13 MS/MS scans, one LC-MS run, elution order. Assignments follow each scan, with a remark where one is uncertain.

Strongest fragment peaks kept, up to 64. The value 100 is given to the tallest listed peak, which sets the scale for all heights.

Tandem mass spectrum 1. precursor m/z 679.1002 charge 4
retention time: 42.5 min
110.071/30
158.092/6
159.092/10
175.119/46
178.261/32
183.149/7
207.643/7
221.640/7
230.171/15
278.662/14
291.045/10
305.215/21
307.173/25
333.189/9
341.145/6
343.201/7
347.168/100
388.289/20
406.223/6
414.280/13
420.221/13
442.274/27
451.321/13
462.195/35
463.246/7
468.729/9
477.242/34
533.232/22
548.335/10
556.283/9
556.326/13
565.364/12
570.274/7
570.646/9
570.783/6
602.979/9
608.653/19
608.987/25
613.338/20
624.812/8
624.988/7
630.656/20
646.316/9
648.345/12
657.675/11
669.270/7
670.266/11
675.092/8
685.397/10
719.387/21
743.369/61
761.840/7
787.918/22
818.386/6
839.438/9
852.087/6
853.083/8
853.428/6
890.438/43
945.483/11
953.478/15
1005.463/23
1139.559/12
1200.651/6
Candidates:
1) [+304.2071]-HNGPENWHK[+304.2071]DFPIAN[+0.9840]GDR | very strong
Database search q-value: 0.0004
Ion assignments: 175.12 (y1) | 347.17 (y3) | 462.20 (y4) | 533.23 (y5) | 646.32 (y6) | 743.37 (y7) | 890.44 (y8) | 1005.46 (y9) | 719.39 (y10++) | 787.92 (y11++) | 442.27 (b1) | 221.64 (b1++) | 278.66 (b2++) | 613.34 (b3) | 307.17 (b3++) | 839.44 (b5) | 420.22 (b5++) | 953.48 (b6) | 477.24 (b6++) | 1139.56 (b7) | 608.65 (b10+++) | 657.68 (b11+++) | 158.09 (y1-NH3) | 468.73 (b6-NH3++) | 414.28 (a1) | 341.15 (PEN internal) | 548.34 (K[+304.2071]D internal) | 685.40 (HK[+304.2071]D internal) | 110.07 (imm. H) | 159.09 (imm. W) | 305.22 (intact tag) | 608.99 (b10+++ isotope)

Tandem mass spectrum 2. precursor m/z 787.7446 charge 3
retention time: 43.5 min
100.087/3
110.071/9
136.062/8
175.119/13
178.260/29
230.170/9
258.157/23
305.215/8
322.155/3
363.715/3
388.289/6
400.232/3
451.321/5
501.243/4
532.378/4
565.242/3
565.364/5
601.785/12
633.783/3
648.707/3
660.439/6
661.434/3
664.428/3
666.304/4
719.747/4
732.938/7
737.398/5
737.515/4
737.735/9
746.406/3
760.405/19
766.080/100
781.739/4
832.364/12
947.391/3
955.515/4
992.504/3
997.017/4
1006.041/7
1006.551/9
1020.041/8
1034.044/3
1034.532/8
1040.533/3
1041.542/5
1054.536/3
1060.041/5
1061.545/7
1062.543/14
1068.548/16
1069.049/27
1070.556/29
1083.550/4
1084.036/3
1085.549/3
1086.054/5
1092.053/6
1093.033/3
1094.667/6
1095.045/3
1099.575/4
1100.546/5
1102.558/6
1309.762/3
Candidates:
1) [+304.2071]-K[+304.2071]VEEVRDAMENEM[+15.9949]R selected as M+1 | moderate
Ion assignments: 175.12 (y1) | 322.16 (y2) | 565.24 (y4) | 633.78 (y10++) | 737.52 (b1) | 1094.67 (b4) | 732.94 (b7++) | 955.52 (b11++) | 1020.04 (b12++) | 258.16 (y2-CH4SO) | 501.24 (y4-CH4SO) | 832.36 (y7-CH4SO) | 947.39 (y8-CH4SO) | 601.79 (y10-CH4SO++) | 766.08 (prec-CH4SO+++) | 781.74 (prec-NH3+++) | 305.22 (intact tag)

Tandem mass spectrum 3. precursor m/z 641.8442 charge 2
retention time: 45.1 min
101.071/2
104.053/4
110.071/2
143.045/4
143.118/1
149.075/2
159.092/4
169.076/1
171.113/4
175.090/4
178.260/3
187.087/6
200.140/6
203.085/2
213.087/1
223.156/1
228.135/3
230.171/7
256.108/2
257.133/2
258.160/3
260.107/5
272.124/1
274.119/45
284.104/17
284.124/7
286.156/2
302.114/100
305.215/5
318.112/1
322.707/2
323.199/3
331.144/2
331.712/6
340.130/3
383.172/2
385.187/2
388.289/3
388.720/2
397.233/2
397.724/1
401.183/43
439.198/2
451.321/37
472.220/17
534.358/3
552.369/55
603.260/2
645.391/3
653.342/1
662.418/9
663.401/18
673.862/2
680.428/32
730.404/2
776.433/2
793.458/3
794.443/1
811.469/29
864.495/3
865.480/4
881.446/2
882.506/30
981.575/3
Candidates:
1) DWVAMQTK[+304.2071] | very strong
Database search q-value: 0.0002
Protein's organism: Mus musculus
Ion assignments: 451.32 (y1) | 552.37 (y2) | 680.43 (y3) | 811.47 (y4) | 882.51 (y5) | 981.58 (y6) | 302.11 (b2) | 401.18 (b3) | 472.22 (b4) | 603.26 (b5) | 534.36 (y2-H2O) | 662.42 (y3-H2O) | 663.40 (y3-NH3) | 793.46 (y4-H2O) | 794.44 (y4-NH3) | 397.23 (y4-H2O++) | 397.72 (y4-NH3++) | 864.50 (y5-H2O) | 865.48 (y5-NH3) | 284.10 (b2-H2O) | 383.17 (b3-H2O) | 274.12 (a2) | 143.12 (VA-CO internal) | 171.11 (VA internal) | 175.09 (AM-CO internal) | 203.09 (AM internal) | 258.16 (WV-CO internal) | 260.11 (MQ internal) | 286.16 (WV internal) | 331.14 (AMQ internal) | 101.07 (imm. Q) | 104.05 (imm. M) | 159.09 (imm. W) | 305.22 (intact tag)

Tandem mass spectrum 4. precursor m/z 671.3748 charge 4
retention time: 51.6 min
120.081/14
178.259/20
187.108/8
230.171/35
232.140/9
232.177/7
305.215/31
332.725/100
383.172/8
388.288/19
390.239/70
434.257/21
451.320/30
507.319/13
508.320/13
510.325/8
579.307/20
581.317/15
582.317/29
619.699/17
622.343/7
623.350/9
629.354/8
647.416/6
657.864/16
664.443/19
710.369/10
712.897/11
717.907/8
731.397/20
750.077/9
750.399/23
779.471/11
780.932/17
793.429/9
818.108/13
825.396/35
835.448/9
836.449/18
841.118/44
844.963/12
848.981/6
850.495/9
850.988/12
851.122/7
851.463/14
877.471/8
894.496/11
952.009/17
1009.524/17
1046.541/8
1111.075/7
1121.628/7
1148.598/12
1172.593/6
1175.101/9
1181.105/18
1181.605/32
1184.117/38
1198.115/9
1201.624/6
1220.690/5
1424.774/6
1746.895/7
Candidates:
1) [+304.2071]-EFEDK[+304.2071]GFVQVDDGRK[+304.2071] selected as M+1 | very strong
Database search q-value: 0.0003
Protein's organism: Mus musculus
Ion assignments: 451.32 (y1) | 664.44 (y3) | 332.73 (y3++) | 779.47 (y4) | 390.24 (y4++) | 894.50 (y5) | 1121.63 (y7) | 1220.69 (y8) | 1424.77 (y10) | 712.90 (y10++) | 619.70 (y11+++) | 750.08 (y14+++) | 434.26 (b1) | 710.37 (b3) | 825.40 (b4) | 629.35 (b5++) | 657.86 (b6++) | 731.40 (b7++) | 780.93 (b8++) | 844.96 (b9++) | 952.01 (b11++) | 1009.52 (b12++) | 647.42 (y3-NH3) | 877.47 (y5-NH3) | 836.45 (b9-NH3++) | 120.08 (imm. F) | 305.22 (intact tag)

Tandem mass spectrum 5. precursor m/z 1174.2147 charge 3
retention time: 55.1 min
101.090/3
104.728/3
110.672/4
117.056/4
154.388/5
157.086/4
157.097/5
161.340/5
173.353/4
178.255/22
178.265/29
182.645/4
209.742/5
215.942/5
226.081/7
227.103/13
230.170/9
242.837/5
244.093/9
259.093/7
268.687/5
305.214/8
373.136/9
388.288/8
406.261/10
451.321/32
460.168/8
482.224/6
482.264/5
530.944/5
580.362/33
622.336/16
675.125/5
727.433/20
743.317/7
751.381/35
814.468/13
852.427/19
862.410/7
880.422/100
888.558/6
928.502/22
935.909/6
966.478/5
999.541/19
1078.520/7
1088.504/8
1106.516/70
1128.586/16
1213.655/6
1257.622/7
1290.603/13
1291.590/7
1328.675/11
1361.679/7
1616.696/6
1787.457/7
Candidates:
1) [+304.2071]-TSEEEPEPSVSENEEVDAEEANSFQ[+0.9840]K[+304.2071] selected as M+1 | strong
Protein's organism: Mus musculus
Ion assignments: 451.32 (y1) | 580.36 (y2) | 727.43 (y3) | 814.47 (y4) | 928.50 (y5) | 999.54 (y6) | 1128.59 (y7) | 1257.62 (y8) | 1328.68 (y9) | 406.26 (b1) | 622.34 (b3) | 751.38 (b4) | 880.42 (b5) | 1106.52 (b7) | 1290.60 (b9) | 862.41 (b5-H2O) | 1088.50 (b7-H2O) | 852.43 (a5) | 1078.52 (a7) | 226.08 (EN-H2O internal) | 227.10 (EP internal) | 244.09 (EN internal) | 259.09 (EE internal) | 373.14 (ENE internal) | 460.17 (SENE internal) | 305.21 (intact tag)

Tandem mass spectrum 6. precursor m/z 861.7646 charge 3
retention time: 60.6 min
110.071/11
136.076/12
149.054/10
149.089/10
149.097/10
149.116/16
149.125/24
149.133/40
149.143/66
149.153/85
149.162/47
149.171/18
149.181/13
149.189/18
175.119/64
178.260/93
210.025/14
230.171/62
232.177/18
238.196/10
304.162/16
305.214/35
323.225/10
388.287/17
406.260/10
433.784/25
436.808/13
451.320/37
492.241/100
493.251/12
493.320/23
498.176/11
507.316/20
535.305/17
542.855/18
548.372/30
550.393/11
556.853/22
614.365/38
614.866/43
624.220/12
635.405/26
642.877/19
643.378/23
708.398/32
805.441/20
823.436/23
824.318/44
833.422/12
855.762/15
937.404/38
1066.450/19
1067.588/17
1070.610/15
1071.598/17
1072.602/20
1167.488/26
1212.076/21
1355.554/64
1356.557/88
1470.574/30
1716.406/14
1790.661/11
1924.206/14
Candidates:
1) [+304.2071]-K[+304.2071]EFVDGMTELGC[+57.0215]DSTER selected as M+1 | very strong
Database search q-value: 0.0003
Protein's organism: Mus musculus
Ion assignments: 175.12 (y1) | 304.16 (y2) | 492.24 (y4) | 824.32 (y7) | 937.40 (y8) | 1066.45 (y9) | 1167.49 (y10) | 1355.55 (y12) | 1470.57 (y13) | 433.78 (b2++) | 507.32 (b3++) | 556.85 (b4++) | 614.37 (b5++) | 642.88 (b6++) | 708.40 (b7++) | 823.44 (b9++) | 855.76 (prec-NH3+++) | 305.21 (intact tag) | 614.87 (b5++ isotope) | 643.38 (b6++ isotope) | 1356.56 (y12 isotope)

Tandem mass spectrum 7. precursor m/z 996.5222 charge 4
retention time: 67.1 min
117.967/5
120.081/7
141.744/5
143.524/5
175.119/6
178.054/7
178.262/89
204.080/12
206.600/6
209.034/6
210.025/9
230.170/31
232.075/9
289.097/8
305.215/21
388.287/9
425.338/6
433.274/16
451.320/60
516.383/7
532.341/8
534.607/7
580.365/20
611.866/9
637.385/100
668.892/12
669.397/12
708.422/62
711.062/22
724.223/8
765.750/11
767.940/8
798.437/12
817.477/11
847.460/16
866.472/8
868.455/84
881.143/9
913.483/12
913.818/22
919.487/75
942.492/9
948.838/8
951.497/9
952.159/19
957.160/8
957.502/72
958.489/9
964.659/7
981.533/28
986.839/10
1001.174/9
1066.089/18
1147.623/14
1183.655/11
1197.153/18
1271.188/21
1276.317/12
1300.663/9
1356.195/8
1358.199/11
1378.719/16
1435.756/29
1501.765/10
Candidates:
1) [+304.2071]-QVK[+304.2071]EENPTVRPEDYVFTDNMIC[+57.0215]AGEK[+304.2071] selected as M+1 | very strong
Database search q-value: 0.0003
Protein's organism: Mus musculus
Ion assignments: 451.32 (y1) | 580.37 (y2) | 637.39 (y3) | 708.42 (y4) | 868.46 (y5) | 981.53 (y6) | 433.27 (b1) | 532.34 (b2) | 611.87 (b5++) | 668.89 (b6++) | 767.94 (b8++) | 817.48 (b9++) | 1066.09 (b13++) | 711.06 (b13+++) | 1147.62 (b14++) | 1197.15 (b15++) | 798.44 (b15+++) | 847.46 (b16+++) | 881.14 (b17+++) | 1378.72 (b18++) | 919.49 (b18+++) | 1435.76 (b19++) | 957.50 (b19+++) | 1001.17 (b20+++) | 204.08 (C[+57.0215]A-CO internal) | 232.08 (C[+57.0215]A internal) | 289.10 (C[+57.0215]AG internal) | 120.08 (imm. F) | 305.22 (intact tag) | 669.40 (b6++ isotope)

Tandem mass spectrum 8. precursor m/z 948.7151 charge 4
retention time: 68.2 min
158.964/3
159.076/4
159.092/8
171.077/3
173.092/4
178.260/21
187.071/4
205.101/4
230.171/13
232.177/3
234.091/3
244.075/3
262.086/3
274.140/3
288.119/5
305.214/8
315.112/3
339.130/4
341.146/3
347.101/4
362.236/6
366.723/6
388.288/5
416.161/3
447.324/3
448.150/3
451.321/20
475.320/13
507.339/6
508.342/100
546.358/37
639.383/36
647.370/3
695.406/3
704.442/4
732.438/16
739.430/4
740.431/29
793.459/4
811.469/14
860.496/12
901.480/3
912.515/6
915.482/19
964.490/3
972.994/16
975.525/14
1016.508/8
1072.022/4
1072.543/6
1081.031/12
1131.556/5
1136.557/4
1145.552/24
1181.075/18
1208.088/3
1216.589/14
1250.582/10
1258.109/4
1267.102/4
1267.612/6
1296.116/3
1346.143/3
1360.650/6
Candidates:
1) [+304.2071]-GLAWQDC[+57.0215]DFK[+304.2071]DSEEAATGEC[+57.0215]TATMGK[+304.2071] selected as M+1 | very strong
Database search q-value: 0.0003
Protein's organism: Mus musculus
Ion assignments: 451.32 (y1) | 508.34 (y2) | 639.38 (y3) | 740.43 (y4) | 811.47 (y5) | 912.52 (y6) | 1072.54 (y7) | 362.24 (b1) | 475.32 (b2) | 546.36 (b3) | 732.44 (b4) | 860.50 (b5) | 975.53 (b6) | 1250.58 (b8) | 915.48 (b10++) | 972.99 (b11++) | 1016.51 (b12++) | 1081.03 (b13++) | 1145.55 (b14++) | 1181.08 (b15++) | 1216.59 (b16++) | 1267.10 (b17++) | 793.46 (y5-H2O) | 1072.02 (b13-H2O++) | 1136.56 (b14-H2O++) | 1258.11 (b17-H2O++) | 447.32 (a2) | 704.44 (a4) | 159.08 (TG internal) | 173.09 (AT internal) | 187.07 (GE internal) | 234.09 (C[+57.0215]T-CO internal) | 244.08 (C[+57.0215]T-H2O internal) | 262.09 (C[+57.0215]T internal) | 274.14 (TAT internal) | 288.12 (TGE internal) | 347.10 (GEC[+57.0215] internal) | 448.15 (TGEC[+57.0215] internal) | 695.41 (DFK[+304.2071] internal) | 159.09 (imm. W) | 305.21 (intact tag) | 1267.61 (b17++ isotope)

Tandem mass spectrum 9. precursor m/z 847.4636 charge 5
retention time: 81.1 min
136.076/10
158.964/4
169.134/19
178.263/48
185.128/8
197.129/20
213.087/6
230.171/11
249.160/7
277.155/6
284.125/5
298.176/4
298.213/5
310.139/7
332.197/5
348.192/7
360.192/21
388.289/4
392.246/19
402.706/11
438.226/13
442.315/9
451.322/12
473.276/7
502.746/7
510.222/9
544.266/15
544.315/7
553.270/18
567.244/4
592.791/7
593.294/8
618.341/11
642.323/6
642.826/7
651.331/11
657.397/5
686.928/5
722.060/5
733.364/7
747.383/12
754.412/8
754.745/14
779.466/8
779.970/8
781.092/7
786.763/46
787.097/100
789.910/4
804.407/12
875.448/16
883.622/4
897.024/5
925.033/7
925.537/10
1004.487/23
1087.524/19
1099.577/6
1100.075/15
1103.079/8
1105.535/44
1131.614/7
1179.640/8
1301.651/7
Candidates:
1) [+304.2071]-SPEEGAETPVYLALLPPDAEGPHGQFVQDK[+304.2071]K[+304.2071] selected as M+1 | very strong
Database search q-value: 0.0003
Protein's organism: Mus musculus
Ion assignments: 451.32 (y1) | 883.62 (y2) | 442.32 (y2++) | 686.93 (y6++) | 779.47 (y8++) | 925.03 (y11++) | 722.06 (y14+++) | 754.41 (y15+++) | 1179.64 (y16++) | 786.76 (y16+++) | 392.25 (b1) | 618.34 (b3) | 747.38 (b4) | 804.41 (b5) | 875.45 (b6) | 1004.49 (b7) | 1105.54 (b8) | 1301.65 (b10) | 1087.52 (b8-H2O) | 284.13 (PDA internal) | 298.18 (TPV internal) | 298.21 (LAL internal) | 310.14 (PPD internal) | 348.19 (YLA internal) | 360.19 (PVY internal) | 473.28 (PVYL internal) | 510.22 (PPDAE internal) | 544.32 (PVYLA internal) | 567.24 (PPDAEG internal) | 657.40 (PVYLAL internal) | 136.08 (imm. Y) | 754.75 (y15+++ isotope) | 779.97 (y8++ isotope) | 787.10 (y16+++ isotope) | 925.54 (y11++ isotope)

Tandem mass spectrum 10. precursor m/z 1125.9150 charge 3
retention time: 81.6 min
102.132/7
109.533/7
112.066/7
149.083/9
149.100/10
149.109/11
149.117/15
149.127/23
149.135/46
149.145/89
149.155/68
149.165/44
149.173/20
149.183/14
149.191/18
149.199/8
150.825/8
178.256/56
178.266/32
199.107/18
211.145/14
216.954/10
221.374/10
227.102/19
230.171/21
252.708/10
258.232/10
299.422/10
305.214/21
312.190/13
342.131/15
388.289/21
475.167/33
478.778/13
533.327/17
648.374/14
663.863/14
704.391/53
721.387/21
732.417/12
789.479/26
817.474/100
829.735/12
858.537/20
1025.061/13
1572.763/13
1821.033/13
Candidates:
1) [+304.2071]-EVNGLPIM[+15.9949]ESNYFDPSK[+304.2071]IQLPEDD selected as M+1 | weak
Ion assignments: 475.17 (y4) | 533.33 (b2) | 704.39 (b4) | 817.47 (b5) | 789.48 (a5) | 305.21 (intact tag)

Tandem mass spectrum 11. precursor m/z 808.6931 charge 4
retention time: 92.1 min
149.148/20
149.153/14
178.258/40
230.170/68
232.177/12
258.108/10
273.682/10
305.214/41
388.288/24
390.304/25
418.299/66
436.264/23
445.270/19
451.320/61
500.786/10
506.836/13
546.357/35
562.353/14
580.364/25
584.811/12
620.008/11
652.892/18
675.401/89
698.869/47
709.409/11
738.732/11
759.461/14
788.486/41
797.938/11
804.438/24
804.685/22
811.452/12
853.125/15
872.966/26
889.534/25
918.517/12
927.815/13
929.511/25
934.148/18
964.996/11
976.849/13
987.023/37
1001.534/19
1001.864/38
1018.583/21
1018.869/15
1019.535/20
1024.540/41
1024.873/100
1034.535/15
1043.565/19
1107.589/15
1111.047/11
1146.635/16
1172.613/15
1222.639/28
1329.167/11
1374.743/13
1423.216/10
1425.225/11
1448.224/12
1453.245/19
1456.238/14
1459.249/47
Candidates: not identified

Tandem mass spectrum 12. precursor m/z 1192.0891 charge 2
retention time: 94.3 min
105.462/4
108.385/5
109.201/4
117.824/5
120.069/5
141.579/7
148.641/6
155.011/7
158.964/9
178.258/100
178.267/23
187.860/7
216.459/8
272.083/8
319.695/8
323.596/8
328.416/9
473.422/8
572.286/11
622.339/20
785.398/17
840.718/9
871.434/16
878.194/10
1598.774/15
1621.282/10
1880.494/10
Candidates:
1) [+304.2071]-STEYPC[+57.0215]AGLVEGLEYSFR selected as M+1 | weak
Ion assignments: 572.29 (y4) | 871.43 (y7) | 622.34 (b3) | 785.40 (b4)

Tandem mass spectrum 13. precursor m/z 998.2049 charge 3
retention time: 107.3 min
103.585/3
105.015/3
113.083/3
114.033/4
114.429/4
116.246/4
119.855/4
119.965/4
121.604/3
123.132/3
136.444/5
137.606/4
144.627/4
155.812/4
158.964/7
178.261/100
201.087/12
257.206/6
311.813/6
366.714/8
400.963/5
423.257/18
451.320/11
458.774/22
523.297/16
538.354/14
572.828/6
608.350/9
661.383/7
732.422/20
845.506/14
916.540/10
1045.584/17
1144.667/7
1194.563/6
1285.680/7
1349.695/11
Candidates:
1) [+304.2071]-VQEAIAEVAAELNPDGSAQQQSK[+304.2071] selected as M+1 | strong
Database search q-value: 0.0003
Protein's organism: Mus musculus
Ion assignments: 451.32 (y1) | 538.35 (y2) | 1349.70 (y10) | 661.38 (b3) | 732.42 (b4) | 845.51 (b5) | 916.54 (b6) | 1045.58 (b7)

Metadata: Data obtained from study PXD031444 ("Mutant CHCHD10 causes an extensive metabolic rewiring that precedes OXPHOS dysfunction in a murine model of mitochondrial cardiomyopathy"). In terms of species, the sample is from Mus musculus. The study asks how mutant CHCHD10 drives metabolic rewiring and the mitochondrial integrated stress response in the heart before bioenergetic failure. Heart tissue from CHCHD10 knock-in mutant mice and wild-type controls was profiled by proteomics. Conditions of this sample: material: heart. Proteins were proteolysed with trypsin. Fragmentation by HCD; spectra measured on Orbitrap Fusion Lumos.